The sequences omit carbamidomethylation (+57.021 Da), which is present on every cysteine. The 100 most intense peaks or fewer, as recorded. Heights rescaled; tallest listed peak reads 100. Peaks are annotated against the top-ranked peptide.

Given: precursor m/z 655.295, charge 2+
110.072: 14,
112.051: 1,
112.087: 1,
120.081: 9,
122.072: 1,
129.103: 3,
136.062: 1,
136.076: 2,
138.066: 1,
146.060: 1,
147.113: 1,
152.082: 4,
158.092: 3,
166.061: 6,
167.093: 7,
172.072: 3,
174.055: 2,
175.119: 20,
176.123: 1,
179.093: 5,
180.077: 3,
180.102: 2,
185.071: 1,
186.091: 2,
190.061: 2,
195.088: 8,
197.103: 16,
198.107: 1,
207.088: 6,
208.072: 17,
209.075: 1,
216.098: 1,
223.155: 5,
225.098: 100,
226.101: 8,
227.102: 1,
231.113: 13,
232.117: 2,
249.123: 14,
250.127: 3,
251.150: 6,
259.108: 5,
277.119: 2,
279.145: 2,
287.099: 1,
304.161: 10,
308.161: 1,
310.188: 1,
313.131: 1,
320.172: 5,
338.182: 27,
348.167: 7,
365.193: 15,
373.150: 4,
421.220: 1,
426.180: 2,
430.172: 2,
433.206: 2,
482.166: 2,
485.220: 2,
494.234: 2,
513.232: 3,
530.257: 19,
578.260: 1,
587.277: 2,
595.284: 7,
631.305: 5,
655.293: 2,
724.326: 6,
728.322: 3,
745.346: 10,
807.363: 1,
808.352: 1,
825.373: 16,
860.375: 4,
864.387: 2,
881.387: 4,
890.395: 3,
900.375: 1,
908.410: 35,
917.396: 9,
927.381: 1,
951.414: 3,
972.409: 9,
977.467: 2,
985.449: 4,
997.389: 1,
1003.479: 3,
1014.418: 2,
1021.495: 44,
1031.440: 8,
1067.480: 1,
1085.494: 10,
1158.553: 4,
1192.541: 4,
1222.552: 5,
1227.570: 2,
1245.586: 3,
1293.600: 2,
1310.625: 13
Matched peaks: 175.119 y1; 365.193 y2; 494.234 y3; 595.284 y4; 724.326 y5; 825.373 y6; 972.409 y7; 1085.494 y8; 1222.552 y9; 225.098 b2; 338.182 b3; 485.220 b4; 158.092 y1-NH3; 348.167 y2-NH3; 578.260 y4-NH3; 807.363 y6-H2O; 808.352 y6-NH3; 908.410 y7-CH4SO; 1021.495 y8-CH4SO; 1067.480 y8-H2O; 1158.553 y9-CH4SO; 207.088 b2-H2O; 320.172 b3-H2O; 421.220 b4-CH4SO; 927.381 b8-H2O; 197.103 a2; 310.188 a3; 655.293 precursor++; 223.155 int HL-CO; 251.150 int HL; 110.072 imm(H); 112.087 imm(R-NH3); 176.123 y1 isotope; 198.107 a2 isotope; 226.101 b2 isotope; 227.102 b2 2nd isotope
Top hit: SHLM(ox)TETEW(kyn)R
Confidence: 0.90
Alternatives: nothing close
Calculated monoisotopic mass: 1308.5769 Da | Intensity explained: 60% | Bonds covered: 9 of 9 | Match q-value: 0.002 | Precursor neutral mass: 1308.575 Da | Order not fixed by the main ion series: none

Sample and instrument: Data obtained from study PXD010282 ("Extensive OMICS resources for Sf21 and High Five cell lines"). Organisms in this study: Spodoptera frugiperda and Trichoplusia ni. The sample: strain: Sf21; material: cells; extract: tryptic peptides, high pH reversed-phase prefractionated; method: MaxQuant Andromeda peak list, HCD FTMS. Proteolysis was carried out with trypsin. These are deconvoluted peaks, so an ion of higher charge, the precursor included, can appear at its 1+ m/z.